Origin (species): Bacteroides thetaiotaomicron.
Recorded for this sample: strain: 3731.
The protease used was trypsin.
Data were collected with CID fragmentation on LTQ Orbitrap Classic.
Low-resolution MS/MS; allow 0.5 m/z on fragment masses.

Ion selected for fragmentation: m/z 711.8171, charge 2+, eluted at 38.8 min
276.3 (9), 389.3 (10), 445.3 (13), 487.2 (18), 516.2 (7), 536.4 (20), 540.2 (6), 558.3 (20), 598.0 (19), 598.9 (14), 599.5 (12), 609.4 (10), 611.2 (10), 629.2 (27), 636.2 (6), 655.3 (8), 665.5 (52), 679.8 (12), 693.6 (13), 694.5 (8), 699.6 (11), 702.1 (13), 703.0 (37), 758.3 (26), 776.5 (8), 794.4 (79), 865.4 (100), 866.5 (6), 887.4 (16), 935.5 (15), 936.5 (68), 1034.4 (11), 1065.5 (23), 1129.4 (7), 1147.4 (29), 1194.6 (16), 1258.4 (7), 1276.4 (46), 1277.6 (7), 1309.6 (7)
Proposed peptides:
* IDEEAAEEM(+15.99)IEK, probability 99%
Mods: oxidation on M9
Monoisotopic mass: 1421.6232 Da
Matched intensity: 79%
Cleavages seen: 11 of 11
Precursor neutral mass: 1421.620 Da
Stretches of unproven order: none
Peak annotations: {"y2": 276.3, "y3": 389.3, "b4": 487.2, "y4": 536.4, "b5-H2O": 540.2, "b5": 558.3, "y10²⁺": 598.0, "b6-H2O": 611.2, "b6": 629.2, "y11²⁺": 655.3, "y5": 665.5, "prec-H2O²⁺": 703.0, "b7": 758.3, "y6": 794.4, "y7": 865.4, "y7 M+1": 866.5, "b8": 887.4, "y8": 936.5, "b9": 1034.4, "y9": 1065.5, "b10-H2O": 1129.4, "y10": 1194.6, "b11-H2O": 1258.4, "b11": 1276.4, "y11": 1309.6}